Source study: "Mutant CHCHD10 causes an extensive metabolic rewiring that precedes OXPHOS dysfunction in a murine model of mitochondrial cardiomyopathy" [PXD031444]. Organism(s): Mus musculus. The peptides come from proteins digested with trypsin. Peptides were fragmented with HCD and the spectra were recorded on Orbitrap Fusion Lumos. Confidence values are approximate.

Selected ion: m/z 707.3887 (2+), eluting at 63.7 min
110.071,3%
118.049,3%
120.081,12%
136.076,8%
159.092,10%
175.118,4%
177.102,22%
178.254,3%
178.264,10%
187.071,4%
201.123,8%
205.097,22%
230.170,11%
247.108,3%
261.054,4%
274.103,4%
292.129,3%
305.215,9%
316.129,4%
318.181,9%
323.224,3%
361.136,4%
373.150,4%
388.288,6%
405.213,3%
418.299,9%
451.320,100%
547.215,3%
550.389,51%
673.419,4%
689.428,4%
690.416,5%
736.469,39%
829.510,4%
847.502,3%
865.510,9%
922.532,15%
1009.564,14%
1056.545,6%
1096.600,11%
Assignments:
451.320: y1
550.389: y2
736.469: y3
865.510: y4
922.532: y5
1009.564: y6
1096.600: y7
205.097: b2
318.181: b3
405.213: b4
847.502: y4-H2O
177.102: a2
187.071: int GE
201.123: int LS
274.103: int SGE
316.129: int EW
361.136: int SSGE
373.150: int GEW
120.081: Imm-F
159.092: Imm-W
305.215: whole tag
Top candidate: GFLSSGEWVK(tmtpro)
Confidence in the match: 0.99
Alternatives: none close
Mods: a TMTpro tag on K10 | Chemical formula: C60[13C]7H101N13[15N]2O18 | Calculated monoisotopic mass: 1412.7625 Da | Precursor error: +0.3 ppm | Matched intensity: 78% | Backbone bonds with an ion: 8 of 9 | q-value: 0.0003 | Protein match: Malonyl-CoA decarboxylase, mitochondrial (Mlycd, Q99J39) | Location: 376-385 | Precursor neutral mass: 1412.763 Da | Order not fixed by the main ion series: G1-F2